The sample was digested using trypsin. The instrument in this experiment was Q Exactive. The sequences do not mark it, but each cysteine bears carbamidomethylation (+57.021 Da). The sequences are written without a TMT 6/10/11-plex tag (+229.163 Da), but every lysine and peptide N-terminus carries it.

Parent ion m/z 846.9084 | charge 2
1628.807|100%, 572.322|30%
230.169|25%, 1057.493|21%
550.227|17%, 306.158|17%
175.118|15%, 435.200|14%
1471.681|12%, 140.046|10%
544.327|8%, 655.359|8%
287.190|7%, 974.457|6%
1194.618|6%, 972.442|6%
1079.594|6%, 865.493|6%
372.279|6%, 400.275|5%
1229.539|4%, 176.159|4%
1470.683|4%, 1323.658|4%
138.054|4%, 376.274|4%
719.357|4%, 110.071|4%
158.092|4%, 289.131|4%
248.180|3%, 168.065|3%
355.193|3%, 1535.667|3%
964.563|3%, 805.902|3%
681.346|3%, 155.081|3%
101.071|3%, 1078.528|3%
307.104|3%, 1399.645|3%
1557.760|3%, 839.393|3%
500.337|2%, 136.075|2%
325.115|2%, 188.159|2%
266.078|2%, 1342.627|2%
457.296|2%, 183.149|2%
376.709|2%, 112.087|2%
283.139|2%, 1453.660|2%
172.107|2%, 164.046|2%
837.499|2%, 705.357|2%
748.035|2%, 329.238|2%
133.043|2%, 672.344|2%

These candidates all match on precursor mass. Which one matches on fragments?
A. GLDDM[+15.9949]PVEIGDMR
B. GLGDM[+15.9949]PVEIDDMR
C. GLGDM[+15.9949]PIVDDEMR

C; GLGDM[+15.9949]PIVDDEMR.

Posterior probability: 99%
Ion assignments: 572.322 b4; 230.169 intact tag; 1057.493 y9-CH4SO; 550.227 y4; 306.158 y2; 175.118 y1; 435.200 y3; 544.327 a4; 655.359 b5-CH4SO; 287.190 b1; 974.457 y8; 1194.618 b10-CH4SO; 1079.594 b9-CH4SO; 865.493 b7-CH4SO; 372.279 a2; 400.275 b2; 1229.539 y11-CH4SO; 1323.658 b11-CH4SO; 719.357 b5; 158.092 y1-NH3; 289.131 y2-NH3; 964.563 b8-CH4SO; 1342.627 y12-CH4SO; 457.296 b3; 112.087 R-NH3 immonium